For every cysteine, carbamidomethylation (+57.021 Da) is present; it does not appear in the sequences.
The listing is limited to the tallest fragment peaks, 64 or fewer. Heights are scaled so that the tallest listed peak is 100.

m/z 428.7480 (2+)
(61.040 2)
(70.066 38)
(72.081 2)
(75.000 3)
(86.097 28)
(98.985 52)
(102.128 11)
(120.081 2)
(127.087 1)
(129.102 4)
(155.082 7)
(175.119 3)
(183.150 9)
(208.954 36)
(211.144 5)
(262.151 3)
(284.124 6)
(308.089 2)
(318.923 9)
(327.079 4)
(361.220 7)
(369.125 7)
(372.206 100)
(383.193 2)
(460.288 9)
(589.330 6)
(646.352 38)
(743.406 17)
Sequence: LPGEVVSR
Assignment confidence: 0.99
Not ruled out: none close
Monoisotopic mass: 855.4814 Da; Precursor error: +0.0 ppm; Cleavages seen: 7 of 7; Observed mass: 855.481 Da; Order not fixed by the main ion series: none
Marked peaks:
70.066	imm(P)
72.081	imm(V)
86.097	imm(L/I)
127.087	internal PG-CO
155.082	internal PG
175.119	y1
183.150	a2
211.144	b2
262.151	y2
284.124	internal PGE
361.220	y3
372.206	y7++
383.193	internal PGEV
460.288	y4
589.330	y5
646.352	y6
743.406	y7

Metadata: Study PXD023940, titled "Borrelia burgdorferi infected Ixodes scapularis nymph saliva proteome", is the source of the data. The study identifies saliva proteins secreted by Ixodes scapularis nymph ticks, uninfected or infected with Borrelia burgdorferi, to find candidates linked to Lyme disease transmission. Saliva was collected non-invasively from unfed nymphs, from nymphs fed on rabbits every 12 h through 72 h, and from replete-fed nymphs. Each time point was analysed by LC-MS/MS in triplicate. Sample conditions: organism: Ixodes scapularis; material: saliva. enzyme=trypsin. Acquisition instrument: Q Exactive.